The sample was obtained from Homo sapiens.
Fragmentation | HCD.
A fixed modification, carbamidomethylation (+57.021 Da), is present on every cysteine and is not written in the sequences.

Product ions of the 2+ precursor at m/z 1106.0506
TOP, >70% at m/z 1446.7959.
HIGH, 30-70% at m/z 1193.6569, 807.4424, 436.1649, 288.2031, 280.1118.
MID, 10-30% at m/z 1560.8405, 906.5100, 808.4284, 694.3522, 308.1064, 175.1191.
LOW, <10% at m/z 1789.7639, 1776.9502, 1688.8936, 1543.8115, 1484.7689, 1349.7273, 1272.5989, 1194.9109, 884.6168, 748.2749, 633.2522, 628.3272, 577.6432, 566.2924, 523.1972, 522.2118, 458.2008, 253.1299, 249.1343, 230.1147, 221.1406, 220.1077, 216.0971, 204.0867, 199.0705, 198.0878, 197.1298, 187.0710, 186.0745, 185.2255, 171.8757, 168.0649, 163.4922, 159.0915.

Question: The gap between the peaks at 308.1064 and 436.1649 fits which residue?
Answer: Difference 128.0585, in line with glutamine (Q) (residue mass 128.0586).

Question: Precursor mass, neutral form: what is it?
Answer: 2210.087 Da; that is (m/z − 1.00728) times 2.

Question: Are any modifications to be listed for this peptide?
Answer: No modification to report.

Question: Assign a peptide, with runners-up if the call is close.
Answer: CFQSQNPGVSTVVLGAYDLR, 99%

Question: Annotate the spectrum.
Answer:
y14+: 1446.7959
y2+: 288.2031
y11+: 1193.6569
b3+: 436.1649
a2+: 280.1118
y7+: 807.4424
y6+: 694.3522
y8+: 906.5100
y15+: 1560.8405
b2+: 308.1064
y1+: 175.1191
y4+: 566.2924
int(QS-H2O): 198.0878
b4+: 523.1972
y16+: 1688.8936
y15-NH3+: 1543.8115
int(QSQN): 458.2008
b6-NH3+: 748.2749
int(QS): 216.0971

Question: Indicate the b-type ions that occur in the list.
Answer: b2, b3 and b4.

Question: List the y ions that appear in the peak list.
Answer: y1, y2, y4, y6, y7, y8, y11, y14, y15 and y16.